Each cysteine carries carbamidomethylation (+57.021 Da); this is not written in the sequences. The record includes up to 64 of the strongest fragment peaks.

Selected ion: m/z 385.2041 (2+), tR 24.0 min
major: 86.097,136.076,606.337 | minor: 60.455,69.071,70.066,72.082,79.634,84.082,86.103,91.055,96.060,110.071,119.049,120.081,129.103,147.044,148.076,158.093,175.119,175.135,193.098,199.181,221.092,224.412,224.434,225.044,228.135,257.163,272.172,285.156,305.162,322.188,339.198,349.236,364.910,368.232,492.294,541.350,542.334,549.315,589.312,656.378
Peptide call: YGGGLFR
Match confidence: near certain, 99%
Lower-ranked matches: none found
Modified residues: none
Theoretical neutral mass: 768.3919 Da
Bonds covered: 5 of 6
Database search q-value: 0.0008
Protein's organism: Sordaria macrospora
Observed mass: 768.394 Da
What each peak is: imm(L/I) = 86.097 | imm(F) = 120.081 | imm(Y) = 136.076 | y1-NH3+ = 158.093 | y1+ = 175.119 | a2+ = 193.098 | b2+ = 221.092 | GGL internal = 228.135 | GGGL internal = 285.156 | y2-NH3+ = 305.162 | y2+ = 322.188 | y4+ = 492.294 | y5+ = 549.315 | y6-NH3+ = 589.312 | y6+ = 606.337

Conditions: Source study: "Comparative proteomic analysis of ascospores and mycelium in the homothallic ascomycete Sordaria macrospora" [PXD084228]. Derived from Sordaria macrospora. Recorded for this sample: genotype: wild type; medium: SWG medium. For digestion, trypsin was used. Which instrument and fragmentation? Q Exactive HF and HCD.